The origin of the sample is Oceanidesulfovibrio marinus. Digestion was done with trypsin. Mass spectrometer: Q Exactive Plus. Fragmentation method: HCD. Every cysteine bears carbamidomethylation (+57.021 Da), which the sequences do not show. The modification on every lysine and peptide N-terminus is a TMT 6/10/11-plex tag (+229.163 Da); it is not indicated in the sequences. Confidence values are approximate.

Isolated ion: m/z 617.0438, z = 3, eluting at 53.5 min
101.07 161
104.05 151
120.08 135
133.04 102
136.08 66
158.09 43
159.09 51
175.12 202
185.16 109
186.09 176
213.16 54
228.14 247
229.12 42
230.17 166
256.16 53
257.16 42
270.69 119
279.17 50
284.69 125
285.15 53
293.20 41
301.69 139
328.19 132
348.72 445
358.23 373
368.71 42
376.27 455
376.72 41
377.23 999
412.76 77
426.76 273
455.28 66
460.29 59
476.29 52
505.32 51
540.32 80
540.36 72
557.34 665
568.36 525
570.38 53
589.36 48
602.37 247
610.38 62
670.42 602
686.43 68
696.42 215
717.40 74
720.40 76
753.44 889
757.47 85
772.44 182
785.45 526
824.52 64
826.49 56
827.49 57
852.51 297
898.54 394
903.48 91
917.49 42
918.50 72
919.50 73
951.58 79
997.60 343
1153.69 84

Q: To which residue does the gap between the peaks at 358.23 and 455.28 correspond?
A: Gap: 97.05 | Match: proline (P) | Residue mass: 97.05

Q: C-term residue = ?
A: Arginine, symbol R.

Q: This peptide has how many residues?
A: 16 residues long.

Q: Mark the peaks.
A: 175.12 (y_1); 460.29 (y_4); 557.34 (y_5); 279.17 (y_5++); 670.42 (y_6); 785.45 (y_7); 898.54 (y_8); 997.60 (y_9); 1153.69 (y_11); 358.23 (b_2); 455.28 (b_3); 568.36 (b_4); 696.42 (b_5); 753.44 (b_6); 852.51 (b_7); 951.58 (b_8); 158.09 (y_1-NH3); 257.16 (y_2-NH3); 540.32 (y_5-NH3); 824.52 (a_7); 185.16 (int VL-CO); 186.09 (int QG); 213.16 (int VL); 229.12 (int LD); 256.16 (int GVV); 285.15 (int QGV); 328.19 (int VLD); 101.07 (imm Q); 230.17 (tag ion)

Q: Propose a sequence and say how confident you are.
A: GAPIQGVVLDLPSVVR, near certain
Likely interfering peptide: ITELACLVDPEK/3 at m/z 616.02, with 376.27 (y_1); 505.32 (y_2); 602.37 (y_3); 686.43 (b_4); 717.40 (y_4); 757.47 (b_5); 917.49 (b_6)